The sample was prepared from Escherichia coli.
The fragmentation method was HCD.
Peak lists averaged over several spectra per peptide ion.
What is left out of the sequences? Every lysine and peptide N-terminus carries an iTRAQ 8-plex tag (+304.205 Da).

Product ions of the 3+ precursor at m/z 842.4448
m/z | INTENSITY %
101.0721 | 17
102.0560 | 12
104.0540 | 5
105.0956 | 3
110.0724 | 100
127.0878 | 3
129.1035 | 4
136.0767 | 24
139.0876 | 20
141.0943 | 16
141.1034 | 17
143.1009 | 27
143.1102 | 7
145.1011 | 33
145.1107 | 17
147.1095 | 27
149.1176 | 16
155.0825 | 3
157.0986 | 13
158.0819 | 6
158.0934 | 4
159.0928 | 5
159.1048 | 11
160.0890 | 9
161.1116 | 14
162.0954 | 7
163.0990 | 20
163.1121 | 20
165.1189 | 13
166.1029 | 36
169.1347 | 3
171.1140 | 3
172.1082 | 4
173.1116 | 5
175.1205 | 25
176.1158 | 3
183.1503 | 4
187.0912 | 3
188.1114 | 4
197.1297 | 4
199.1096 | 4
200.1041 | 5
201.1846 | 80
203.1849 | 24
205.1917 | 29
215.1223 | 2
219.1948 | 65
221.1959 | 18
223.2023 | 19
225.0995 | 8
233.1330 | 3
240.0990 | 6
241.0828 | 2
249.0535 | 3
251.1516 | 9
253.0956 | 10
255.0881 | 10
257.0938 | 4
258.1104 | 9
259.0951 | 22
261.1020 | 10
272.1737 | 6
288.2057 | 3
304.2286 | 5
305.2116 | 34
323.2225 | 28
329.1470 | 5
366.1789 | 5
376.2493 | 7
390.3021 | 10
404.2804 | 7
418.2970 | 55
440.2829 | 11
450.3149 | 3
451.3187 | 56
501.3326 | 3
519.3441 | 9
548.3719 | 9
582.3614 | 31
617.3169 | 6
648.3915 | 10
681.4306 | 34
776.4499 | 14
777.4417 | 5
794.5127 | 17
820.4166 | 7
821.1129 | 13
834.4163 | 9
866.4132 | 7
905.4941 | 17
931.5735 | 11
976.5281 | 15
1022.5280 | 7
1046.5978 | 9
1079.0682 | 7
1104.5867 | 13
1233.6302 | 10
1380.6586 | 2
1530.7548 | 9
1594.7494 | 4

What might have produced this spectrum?
ITEQEAQEM(ox)VDHLVMK
Match confidence: 0.99

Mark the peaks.
y1 at 451.3187, y2 at 582.3614, y3 at 681.4306, y4 at 794.5127, y5 at 931.5735, y6 at 1046.5978, b1 at 418.2970, b2 at 519.3441, b3 at 648.3915, b4 at 776.4499, b5 at 905.4941, b6 at 976.5281, b7 at 1104.5867, b8 at 1233.6302, b9 at 1380.6586, b11 at 1594.7494, b12^2+ at 866.4132, b2-18 at 501.3326, b11-64 at 1530.7548, a1 at 390.3021, prec-64^3+ at 821.1129, int(QEA) at 329.1470, int(DHL) at 366.1789, Imm-Q at 101.0721, Imm-E at 102.0560, Imm-M at 104.0540, Imm-H at 110.0724, whole tag at 305.2116, b4 13C at 777.4417

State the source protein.
Formate acetyltransferase 1 (pflB, P09373), residues 297 to 312.